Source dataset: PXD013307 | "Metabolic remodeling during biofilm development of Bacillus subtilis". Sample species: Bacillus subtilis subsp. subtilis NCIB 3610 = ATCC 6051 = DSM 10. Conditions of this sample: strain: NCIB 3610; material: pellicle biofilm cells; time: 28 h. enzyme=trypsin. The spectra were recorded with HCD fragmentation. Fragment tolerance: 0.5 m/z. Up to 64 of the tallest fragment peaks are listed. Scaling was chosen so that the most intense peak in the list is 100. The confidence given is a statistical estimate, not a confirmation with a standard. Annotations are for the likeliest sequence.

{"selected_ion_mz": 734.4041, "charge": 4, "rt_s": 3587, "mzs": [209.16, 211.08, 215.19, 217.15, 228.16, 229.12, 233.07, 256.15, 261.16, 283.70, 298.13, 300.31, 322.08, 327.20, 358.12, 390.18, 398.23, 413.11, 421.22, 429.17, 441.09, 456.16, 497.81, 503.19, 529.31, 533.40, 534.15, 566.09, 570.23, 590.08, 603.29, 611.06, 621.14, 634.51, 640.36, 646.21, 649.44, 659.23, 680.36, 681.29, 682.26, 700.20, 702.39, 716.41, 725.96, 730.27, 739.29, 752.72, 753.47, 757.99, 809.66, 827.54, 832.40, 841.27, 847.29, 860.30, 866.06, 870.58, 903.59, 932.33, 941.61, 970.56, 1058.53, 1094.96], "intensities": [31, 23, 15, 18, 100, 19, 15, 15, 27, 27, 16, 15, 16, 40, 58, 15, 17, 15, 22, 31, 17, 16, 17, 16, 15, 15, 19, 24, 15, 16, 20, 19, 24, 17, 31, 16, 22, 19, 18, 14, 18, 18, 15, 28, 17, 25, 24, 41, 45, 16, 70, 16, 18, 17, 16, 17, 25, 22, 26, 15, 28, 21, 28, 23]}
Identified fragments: 211.08 b2-NH3, 215.19 y4 2+, 228.16 b2, 261.16 y2, 283.70 y5 2+, 327.20 b3, 358.12 y3, 421.22 y7 2+, 429.17 y4, 529.31 y9 2+, 752.72 b13 2+, 809.66 b14 2+, 841.27 y7, 866.06 b15 2+, 970.56 y8
Candidates, best first:
1. LNVLAHVLGK[+70.0419]PYEIIFSEFQHAPNK [70%]